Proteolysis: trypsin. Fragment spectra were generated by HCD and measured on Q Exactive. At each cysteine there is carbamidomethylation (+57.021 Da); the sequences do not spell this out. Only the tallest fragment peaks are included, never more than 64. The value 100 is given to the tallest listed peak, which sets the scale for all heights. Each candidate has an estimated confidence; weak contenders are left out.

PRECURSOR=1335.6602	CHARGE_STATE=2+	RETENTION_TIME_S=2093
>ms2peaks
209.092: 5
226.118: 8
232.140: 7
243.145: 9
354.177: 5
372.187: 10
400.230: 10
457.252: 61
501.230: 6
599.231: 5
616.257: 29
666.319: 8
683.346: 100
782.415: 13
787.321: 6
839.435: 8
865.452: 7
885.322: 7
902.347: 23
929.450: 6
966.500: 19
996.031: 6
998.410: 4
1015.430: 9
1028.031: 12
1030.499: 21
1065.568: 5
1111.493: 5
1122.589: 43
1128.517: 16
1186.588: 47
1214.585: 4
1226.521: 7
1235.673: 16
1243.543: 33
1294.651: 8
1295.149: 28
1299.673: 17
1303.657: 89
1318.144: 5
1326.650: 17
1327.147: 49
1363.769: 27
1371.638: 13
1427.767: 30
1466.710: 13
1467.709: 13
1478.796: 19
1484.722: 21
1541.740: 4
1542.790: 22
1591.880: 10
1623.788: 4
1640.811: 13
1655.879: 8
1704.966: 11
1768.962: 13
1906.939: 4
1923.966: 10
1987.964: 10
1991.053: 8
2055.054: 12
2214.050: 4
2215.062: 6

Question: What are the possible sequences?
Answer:
1. NKEEN[Deamidated]GNDLIDKIGVTM[Oxidation]VPEGPAGR, very high

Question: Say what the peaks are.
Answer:
- y2+, 232.140
- y4+, 400.230
- y5+, 457.252
- y7+, 683.346
- y8+, 782.415
- y9+, 929.450
- y10+, 1030.499
- y12+, 1186.588
- y13+, 1299.673
- y14+, 1427.767
- y15+, 1542.790
- y16+, 1655.879
- y17+, 1768.962
- y20+, 2055.054
- y20++, 1028.031
- y23++, 1214.585
- b2+, 243.145
- b3+, 372.187
- b4+, 501.230
- b5+, 616.257
- b7+, 787.321
- b8+, 902.347
- b9+, 1015.430
- b10+, 1128.517
- b11+, 1243.543
- b12+, 1371.638
- b13+, 1484.722
- b14+, 1541.740
- b15+, 1640.811
- b18+, 1987.964
- b20+, 2214.050
- y7-NH3+, 666.319
- y9-CH4SO+, 865.452
- y10-CH4SO+, 966.500
- y11-CH4SO+, 1065.568
- y12-CH4SO+, 1122.589
- y13-CH4SO+, 1235.673
- y14-CH4SO+, 1363.769
- y15-CH4SO+, 1478.796
- y16-CH4SO+, 1591.880
- y17-CH4SO+, 1704.966
- y20-CH4SO+, 1991.053
- y20-CH4SO++, 996.031
- b2-NH3+, 226.118
- b3-H2O+, 354.177
- b5-NH3+, 599.231
- b8-NH3+, 885.322
- b9-NH3+, 998.410
- b10-NH3+, 1111.493
- b11-NH3+, 1226.521
- b13-H2O+, 1466.710
- b15-NH3+, 1623.788
- b18-CH4SO+, 1923.966
- precursor-CH4SO++, 1303.657
- precursor-H2O++, 1326.650
- precursor-NH3++, 1327.147
- b13-H2O+ M+1, 1467.709
- b20+ M+1, 2215.062

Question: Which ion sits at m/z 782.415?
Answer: The ion y8+ gives the peak at m/z 782.415; it corresponds to the last 8 residues (VPEGPAGR), charge 1+.

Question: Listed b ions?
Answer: b2, b3, b4, b5, b7, b8, b9, b10, b11, b12, b13, b14, b15, b18 and b20.

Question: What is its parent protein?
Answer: Extracellular solute-binding protein family 1 (Cthe_1020, A3DE73, Acetivibrio thermocellus), residues 304 to 328.

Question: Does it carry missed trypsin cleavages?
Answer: Yes, 2: after K2 and K12.